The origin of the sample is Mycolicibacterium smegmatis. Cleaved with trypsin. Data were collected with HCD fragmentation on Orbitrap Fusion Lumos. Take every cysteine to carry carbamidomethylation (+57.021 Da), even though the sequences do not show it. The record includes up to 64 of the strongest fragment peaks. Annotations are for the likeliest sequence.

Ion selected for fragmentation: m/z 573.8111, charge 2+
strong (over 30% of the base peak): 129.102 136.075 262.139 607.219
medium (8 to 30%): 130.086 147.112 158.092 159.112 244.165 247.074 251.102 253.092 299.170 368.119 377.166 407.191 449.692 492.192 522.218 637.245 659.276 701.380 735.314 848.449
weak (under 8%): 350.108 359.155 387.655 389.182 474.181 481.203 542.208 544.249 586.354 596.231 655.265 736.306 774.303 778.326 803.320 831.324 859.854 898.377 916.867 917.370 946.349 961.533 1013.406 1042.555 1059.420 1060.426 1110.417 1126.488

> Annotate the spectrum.
y1	147.112
y2	244.165
y5	586.354
y6	701.380
y7	848.449
y8	961.533
b3	299.170
y1-H2O	129.102
y1-NH3	130.086
a2	158.092

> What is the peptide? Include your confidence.
NALFDTLQPK (99%)